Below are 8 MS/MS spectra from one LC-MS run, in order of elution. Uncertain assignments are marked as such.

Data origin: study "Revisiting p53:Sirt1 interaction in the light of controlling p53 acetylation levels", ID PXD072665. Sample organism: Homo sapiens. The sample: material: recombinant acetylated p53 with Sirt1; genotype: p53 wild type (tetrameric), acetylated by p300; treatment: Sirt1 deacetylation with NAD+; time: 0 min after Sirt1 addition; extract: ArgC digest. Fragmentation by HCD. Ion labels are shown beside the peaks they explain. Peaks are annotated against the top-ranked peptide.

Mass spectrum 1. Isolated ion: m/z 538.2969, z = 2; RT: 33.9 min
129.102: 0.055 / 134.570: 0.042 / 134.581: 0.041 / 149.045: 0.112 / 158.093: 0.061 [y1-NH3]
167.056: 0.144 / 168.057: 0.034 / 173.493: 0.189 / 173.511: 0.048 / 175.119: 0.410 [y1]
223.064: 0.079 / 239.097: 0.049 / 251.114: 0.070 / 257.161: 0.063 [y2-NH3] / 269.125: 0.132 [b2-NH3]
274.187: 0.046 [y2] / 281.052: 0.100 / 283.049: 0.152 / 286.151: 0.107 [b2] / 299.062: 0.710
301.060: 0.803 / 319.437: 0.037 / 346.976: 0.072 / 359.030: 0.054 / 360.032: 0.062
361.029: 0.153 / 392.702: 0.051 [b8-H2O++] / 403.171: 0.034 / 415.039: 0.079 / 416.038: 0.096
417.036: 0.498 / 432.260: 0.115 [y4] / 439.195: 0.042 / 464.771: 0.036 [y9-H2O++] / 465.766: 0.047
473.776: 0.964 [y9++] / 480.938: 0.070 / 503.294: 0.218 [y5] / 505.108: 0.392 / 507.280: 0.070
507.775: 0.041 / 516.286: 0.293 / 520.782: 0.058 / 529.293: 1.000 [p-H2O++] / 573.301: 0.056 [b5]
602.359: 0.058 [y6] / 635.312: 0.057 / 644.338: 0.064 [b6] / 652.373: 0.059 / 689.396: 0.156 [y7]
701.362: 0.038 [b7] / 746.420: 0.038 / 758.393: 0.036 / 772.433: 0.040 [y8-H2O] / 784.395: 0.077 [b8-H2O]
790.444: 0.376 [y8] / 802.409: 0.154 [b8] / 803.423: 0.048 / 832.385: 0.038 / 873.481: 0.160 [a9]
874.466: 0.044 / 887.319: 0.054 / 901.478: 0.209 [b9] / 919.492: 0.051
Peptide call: ERTSVAGTVR (99%)
Mods: none | Calculated monoisotopic mass: 1074.5782 Da | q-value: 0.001 | Neutral mass: 1074.579 Da

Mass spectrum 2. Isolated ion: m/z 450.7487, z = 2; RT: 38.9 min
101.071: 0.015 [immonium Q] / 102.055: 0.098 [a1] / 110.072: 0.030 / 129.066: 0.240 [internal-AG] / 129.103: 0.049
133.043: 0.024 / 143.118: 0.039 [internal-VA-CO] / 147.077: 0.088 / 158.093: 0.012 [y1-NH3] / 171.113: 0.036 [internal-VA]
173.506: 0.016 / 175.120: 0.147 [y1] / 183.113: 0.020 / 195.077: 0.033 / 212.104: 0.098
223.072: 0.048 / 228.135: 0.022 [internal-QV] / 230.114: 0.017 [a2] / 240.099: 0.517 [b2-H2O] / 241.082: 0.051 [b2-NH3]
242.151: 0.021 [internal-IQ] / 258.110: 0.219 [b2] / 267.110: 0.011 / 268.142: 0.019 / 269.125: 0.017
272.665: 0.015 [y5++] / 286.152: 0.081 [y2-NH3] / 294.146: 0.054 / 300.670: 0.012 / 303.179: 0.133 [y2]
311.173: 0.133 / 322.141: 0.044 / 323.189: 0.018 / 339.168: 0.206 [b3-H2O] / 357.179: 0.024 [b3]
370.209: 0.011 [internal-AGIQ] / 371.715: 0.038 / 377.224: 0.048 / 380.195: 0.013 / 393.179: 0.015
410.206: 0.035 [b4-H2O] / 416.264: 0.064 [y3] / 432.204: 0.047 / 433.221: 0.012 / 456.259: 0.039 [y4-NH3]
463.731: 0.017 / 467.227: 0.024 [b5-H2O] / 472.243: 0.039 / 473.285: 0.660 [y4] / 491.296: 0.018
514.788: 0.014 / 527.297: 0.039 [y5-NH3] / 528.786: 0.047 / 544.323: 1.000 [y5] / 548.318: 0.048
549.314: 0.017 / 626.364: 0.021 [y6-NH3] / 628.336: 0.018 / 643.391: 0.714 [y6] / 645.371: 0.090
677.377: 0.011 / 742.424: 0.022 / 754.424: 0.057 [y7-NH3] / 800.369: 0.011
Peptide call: EQVAGIQR (99%)
Mods: none | Calculated monoisotopic mass: 899.4825 Da | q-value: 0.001 | Neutral mass: 899.483 Da

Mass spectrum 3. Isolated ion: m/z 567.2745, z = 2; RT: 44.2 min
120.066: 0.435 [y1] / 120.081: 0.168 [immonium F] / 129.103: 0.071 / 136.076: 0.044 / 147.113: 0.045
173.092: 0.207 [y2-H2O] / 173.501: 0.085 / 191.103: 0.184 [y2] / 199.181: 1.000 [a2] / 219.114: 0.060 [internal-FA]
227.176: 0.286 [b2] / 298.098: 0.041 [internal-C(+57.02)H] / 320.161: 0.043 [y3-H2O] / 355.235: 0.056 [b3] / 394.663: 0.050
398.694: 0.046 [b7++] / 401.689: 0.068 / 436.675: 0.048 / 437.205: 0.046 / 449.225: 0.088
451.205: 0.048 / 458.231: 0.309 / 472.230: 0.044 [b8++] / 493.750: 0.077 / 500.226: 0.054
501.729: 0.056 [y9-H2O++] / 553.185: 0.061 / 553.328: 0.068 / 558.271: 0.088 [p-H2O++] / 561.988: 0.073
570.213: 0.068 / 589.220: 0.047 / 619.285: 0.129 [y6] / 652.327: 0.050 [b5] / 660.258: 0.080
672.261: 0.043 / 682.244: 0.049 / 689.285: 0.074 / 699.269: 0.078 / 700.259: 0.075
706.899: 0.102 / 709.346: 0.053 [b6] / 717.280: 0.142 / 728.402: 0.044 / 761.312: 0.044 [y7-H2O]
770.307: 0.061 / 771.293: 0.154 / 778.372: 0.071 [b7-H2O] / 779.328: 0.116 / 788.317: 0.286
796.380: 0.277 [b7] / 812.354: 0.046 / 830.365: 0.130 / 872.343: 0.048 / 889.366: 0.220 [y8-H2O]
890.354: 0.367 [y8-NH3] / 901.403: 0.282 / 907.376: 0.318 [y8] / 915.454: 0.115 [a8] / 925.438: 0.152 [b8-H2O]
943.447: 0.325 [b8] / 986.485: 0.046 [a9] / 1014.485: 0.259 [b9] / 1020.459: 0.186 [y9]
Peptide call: IIQC(+57.02)HGSFAT (99%)
Mods: carbamidomethylation on C4 | Calculated monoisotopic mass: 1132.5335 Da | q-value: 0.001 | Neutral mass: 1132.534 Da

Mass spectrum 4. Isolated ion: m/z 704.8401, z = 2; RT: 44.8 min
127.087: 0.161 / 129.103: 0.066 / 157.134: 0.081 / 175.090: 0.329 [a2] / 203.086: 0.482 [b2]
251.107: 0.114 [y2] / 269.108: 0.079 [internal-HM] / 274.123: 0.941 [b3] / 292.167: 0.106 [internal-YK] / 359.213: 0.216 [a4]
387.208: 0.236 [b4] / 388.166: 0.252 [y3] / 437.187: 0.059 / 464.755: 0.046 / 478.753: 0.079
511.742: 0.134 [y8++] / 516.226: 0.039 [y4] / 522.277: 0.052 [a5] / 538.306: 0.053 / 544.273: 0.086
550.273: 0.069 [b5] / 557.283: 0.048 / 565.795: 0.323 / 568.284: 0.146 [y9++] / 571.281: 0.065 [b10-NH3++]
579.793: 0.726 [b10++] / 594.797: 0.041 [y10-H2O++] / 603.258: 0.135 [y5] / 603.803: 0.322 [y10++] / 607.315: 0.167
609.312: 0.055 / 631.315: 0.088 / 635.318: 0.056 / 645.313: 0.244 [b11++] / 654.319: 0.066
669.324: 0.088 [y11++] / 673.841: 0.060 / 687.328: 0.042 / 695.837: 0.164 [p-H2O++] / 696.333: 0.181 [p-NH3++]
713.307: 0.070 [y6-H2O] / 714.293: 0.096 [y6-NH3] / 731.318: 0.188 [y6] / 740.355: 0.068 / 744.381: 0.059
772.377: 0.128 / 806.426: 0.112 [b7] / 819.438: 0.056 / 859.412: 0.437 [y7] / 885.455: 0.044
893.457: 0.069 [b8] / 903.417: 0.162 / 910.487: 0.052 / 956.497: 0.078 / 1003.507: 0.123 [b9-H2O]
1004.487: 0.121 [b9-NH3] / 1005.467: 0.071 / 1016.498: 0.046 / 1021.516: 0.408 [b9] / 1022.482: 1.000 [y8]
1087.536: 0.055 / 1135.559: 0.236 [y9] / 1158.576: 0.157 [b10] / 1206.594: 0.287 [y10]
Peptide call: AMAIYKQSQHMT (99%)
Mods: none | Calculated monoisotopic mass: 1407.6639 Da | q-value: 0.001 | Neutral mass: 1407.666 Da

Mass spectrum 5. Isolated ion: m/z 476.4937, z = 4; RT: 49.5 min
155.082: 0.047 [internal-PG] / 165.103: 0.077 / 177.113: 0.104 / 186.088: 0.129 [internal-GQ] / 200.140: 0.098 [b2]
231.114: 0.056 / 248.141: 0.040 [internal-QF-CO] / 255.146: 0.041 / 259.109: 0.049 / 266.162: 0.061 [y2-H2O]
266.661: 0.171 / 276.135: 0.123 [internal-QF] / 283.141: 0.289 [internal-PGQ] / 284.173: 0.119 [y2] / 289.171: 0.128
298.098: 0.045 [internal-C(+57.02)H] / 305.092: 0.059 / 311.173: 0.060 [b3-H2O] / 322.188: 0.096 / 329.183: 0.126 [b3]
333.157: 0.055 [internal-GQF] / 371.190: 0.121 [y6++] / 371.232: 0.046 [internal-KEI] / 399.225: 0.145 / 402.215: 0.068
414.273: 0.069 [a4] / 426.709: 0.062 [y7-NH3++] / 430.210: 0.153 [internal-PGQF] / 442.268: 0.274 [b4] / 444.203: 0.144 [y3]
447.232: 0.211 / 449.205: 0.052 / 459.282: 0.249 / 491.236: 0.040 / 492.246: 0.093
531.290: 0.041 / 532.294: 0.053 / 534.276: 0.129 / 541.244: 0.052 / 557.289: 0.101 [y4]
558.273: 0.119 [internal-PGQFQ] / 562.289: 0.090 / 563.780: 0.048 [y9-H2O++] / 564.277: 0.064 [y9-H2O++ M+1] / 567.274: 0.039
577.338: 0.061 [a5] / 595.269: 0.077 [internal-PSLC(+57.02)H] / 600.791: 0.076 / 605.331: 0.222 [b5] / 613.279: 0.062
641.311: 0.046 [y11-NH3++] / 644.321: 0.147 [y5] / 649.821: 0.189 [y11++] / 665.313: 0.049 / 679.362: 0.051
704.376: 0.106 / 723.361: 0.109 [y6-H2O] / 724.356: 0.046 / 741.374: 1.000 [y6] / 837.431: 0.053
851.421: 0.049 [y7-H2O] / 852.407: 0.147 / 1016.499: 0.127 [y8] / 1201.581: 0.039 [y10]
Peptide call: AKEIYPGQFQPSLC(+57.02)HK (99%)
Mods: carbamidomethylation on C14 | Calculated monoisotopic mass: 1901.9458 Da | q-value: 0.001 | Neutral mass: 1901.946 Da

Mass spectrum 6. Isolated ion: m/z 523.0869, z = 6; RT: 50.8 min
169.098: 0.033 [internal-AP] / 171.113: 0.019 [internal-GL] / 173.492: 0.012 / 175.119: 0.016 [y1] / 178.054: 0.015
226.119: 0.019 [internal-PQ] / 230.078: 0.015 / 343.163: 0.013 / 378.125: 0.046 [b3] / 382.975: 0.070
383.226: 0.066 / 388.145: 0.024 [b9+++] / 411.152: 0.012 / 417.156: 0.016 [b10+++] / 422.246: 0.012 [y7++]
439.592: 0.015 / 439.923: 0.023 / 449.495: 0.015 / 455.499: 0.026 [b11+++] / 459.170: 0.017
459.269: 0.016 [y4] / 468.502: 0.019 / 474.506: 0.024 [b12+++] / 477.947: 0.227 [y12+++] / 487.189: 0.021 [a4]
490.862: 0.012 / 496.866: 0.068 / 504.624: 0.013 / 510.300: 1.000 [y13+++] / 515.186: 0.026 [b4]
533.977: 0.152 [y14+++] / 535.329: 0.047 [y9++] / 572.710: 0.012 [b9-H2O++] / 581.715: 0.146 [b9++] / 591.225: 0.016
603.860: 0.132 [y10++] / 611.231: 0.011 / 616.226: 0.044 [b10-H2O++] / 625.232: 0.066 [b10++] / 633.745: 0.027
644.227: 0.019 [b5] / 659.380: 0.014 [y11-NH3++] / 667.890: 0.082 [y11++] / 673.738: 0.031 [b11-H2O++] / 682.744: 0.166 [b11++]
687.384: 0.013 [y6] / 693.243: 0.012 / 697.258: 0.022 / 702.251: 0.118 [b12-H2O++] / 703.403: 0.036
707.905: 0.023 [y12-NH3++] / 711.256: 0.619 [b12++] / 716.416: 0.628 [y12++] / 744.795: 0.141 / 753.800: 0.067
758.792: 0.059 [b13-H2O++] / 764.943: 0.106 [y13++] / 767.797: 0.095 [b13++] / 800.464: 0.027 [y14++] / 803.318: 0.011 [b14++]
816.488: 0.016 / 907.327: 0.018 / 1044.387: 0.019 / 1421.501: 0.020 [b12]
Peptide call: C(+39.99)PHHERC(+57.02)SDSDGLAPPQHLIRVEGNLR (70%)
Neutral mass: 3132.478 Da

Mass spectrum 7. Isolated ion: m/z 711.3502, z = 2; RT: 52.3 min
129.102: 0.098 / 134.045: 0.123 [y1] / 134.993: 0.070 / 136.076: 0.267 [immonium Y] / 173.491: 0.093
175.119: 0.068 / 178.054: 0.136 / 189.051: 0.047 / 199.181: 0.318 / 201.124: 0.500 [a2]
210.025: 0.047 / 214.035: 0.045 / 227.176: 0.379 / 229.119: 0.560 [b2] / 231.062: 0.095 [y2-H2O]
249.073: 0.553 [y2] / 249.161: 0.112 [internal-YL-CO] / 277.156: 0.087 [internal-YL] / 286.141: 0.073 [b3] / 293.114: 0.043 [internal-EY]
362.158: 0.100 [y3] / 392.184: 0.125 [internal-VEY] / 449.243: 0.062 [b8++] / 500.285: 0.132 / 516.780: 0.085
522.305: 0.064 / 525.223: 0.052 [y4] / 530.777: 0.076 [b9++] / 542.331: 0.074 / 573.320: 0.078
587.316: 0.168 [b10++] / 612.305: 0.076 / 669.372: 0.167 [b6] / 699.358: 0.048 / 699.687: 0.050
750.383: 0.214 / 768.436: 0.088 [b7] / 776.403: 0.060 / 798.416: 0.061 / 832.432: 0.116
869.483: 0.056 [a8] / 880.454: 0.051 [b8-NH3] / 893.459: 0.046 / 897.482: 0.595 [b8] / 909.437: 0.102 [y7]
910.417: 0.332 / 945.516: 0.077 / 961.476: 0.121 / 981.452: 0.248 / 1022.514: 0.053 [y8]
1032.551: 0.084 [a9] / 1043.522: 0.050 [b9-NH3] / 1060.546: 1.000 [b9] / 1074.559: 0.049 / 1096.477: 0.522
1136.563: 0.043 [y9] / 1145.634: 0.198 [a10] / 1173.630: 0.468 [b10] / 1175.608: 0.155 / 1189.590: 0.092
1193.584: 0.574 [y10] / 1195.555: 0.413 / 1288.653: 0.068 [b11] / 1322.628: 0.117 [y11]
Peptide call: VEGNLRVEYLDD (99%)
Mods: none | Calculated monoisotopic mass: 1420.6834 Da | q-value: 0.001 | Neutral mass: 1420.686 Da

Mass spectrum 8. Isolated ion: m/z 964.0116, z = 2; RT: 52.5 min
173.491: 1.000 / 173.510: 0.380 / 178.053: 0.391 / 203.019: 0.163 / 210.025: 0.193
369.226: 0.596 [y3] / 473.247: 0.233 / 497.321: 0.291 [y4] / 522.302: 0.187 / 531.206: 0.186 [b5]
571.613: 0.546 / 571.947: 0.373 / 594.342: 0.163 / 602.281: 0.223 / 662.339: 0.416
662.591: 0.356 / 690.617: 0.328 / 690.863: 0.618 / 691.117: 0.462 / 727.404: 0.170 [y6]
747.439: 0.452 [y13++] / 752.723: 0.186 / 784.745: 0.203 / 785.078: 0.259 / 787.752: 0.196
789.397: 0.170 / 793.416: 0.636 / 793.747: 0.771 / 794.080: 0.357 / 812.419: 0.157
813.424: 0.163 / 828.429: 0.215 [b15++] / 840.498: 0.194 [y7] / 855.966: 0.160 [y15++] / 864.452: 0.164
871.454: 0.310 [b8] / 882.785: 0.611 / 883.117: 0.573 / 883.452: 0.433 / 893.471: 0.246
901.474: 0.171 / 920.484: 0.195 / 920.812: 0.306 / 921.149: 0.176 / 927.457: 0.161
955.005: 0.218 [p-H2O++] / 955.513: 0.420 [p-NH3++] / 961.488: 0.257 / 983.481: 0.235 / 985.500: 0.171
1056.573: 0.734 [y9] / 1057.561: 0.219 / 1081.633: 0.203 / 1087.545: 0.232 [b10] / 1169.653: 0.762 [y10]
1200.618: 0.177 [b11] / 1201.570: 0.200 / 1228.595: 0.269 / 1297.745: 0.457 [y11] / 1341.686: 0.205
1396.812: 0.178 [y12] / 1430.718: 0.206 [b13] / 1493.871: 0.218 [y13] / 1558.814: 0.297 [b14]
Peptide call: LCCNPVKLSEITEKPPR (99%)
Mods: none | Calculated monoisotopic mass: 1926.0067 Da | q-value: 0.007 | Neutral mass: 1926.009 Da